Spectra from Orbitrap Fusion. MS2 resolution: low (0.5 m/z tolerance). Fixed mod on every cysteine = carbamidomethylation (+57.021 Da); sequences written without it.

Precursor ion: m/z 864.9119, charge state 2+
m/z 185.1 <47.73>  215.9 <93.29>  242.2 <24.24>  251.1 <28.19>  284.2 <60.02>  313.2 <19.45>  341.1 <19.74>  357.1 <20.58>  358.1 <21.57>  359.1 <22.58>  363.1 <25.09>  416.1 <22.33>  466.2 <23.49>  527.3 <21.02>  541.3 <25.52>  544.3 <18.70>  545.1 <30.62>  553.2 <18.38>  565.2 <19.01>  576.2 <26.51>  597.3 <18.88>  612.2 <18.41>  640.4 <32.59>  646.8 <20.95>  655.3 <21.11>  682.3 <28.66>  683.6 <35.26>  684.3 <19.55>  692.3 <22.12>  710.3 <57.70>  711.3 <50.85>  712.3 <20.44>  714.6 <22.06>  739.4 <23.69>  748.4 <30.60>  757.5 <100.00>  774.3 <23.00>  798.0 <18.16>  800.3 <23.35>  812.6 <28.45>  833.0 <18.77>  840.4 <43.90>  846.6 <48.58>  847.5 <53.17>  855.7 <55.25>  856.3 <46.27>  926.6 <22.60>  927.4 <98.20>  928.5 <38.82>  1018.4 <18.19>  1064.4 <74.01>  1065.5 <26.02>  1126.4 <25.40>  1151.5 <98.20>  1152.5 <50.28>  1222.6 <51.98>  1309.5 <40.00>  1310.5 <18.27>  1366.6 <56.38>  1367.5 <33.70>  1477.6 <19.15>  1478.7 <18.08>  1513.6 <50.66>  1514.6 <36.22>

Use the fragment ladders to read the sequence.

With a charge of 2+, the precursor at m/z 864.9119 amounts to 1727.809 Da as a neutral molecule.

Reading the y ions from the C-terminus, with water plus a proton (19.018) as the start:
y 185.1: +166.1 = an open gap
y 284.2: +99.1 = V
y 541.3: +257.1 = a gap consistent with A + W, or C(+57.02) + P, or E + K/Q, or R + T
y 640.4: +99.1 = V
y 840.4: +200.0 = a gap consistent with A + E, or L/I + S, or T + V
y 927.4: +87.0 = S
y 1064.4: +137.0 = H
y 1151.5: +87.1 = S
y 1222.6: +71.1 = A
y 1309.5: +86.9 = S
y 1366.6: +57.1 = G
y 1513.6: +147.0 = F
From the final y ion to the whole peptide (MH+): 215.2 = a gap consistent with K/Q + S, or N + T

Stepping through the b ions from the N-terminus, beginning from a proton (1.007):
b2 215.9: +214.9 = a gap consistent with K/Q + S, or N + T
b3 363.1: +147.2 = F
b 1018.4: +655.3 = an open gap

Joining the ladders at b 1018.4 and y 840.4: 129.0 = E
Joining the ladders at b 1018.4 and y 640.4: 71.0 = A

Putting the steps together: [214.9]FGSASHSEAV[257.1]V[166.1]. This is not a full sequence.

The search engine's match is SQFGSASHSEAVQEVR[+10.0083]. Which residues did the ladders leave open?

SQ weighs 215.091, for the gap of 214.9.
QE weighs 257.101, for the gap of 257.1.
R[+10.0083] weighs 166.109, for the gap of 166.1.
Calculated mass 1727.810 Da; observed 1727.809 Da.

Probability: 99%
Assigned peaks: y1 at 185.1 | b2 at 215.9 | y2 at 284.2 | b3 at 363.1 | y4 at 541.3 | y10^2+ at 576.2 | y11^2+ at 612.2 | y5 at 640.4 | y12^2+ at 655.3 | y14^2+ at 757.5 | a8 at 774.3 | y15-H2O^2+ at 812.6 | y7 at 840.4 | precursor-H2O^2+ at 855.7 | y8 at 927.4 | y8 isotope at 928.5 | b10 at 1018.4 | y9 at 1064.4 | y9 isotope at 1065.5 | y10 at 1151.5 | y10 isotope at 1152.5 | y11 at 1222.6 | y12 at 1309.5 | y12 isotope at 1310.5 | y13 at 1366.6 | y13 isotope at 1367.5 | y14 at 1513.6 | y14 isotope at 1514.6